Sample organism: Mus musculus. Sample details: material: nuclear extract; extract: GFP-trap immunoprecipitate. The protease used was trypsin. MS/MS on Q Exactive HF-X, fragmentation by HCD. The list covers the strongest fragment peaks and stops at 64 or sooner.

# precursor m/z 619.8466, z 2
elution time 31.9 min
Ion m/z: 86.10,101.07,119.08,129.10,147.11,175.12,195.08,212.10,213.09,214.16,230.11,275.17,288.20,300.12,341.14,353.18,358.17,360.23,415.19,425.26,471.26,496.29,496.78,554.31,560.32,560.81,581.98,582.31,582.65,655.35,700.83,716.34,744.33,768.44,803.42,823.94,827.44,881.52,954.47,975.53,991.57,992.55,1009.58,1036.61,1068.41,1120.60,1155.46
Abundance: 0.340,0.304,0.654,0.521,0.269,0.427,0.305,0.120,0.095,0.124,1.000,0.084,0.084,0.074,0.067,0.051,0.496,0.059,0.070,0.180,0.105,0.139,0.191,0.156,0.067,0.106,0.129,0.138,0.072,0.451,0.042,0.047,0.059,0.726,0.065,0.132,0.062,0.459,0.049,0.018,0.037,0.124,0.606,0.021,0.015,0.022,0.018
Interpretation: TQQILTEHIR, secure, 99%
Modified residues: none; Error: +0.6 ppm; Share of listed intensity explained: 67%; Protein: Nuclear receptor subfamily 0 group B member 1 (Nr0b1, Q61066); Neutral mass: 1237.679 Da; Order taken from the database: T1-Q2
Ions assigned: {"86.10": "immonium L/I", "101.07": "immonium Q", "175.12": "y1", "212.10": "b2-H2O", "213.09": "b2-NH3", "230.11": "b2", "288.20": "y2", "341.14": "b3-NH3", "358.17": "b3", "425.26": "y3", "471.26": "b4", "496.29": "y8-H2O++", "496.78": "y8-NH3++", "554.31": "y4", "560.32": "y9-H2O++", "560.81": "y9-NH3++", "655.35": "y5", "768.44": "y6", "881.52": "y7", "991.57": "y8-H2O", "992.55": "y8-NH3", "1009.58": "y8", "1120.60": "y9-NH3"}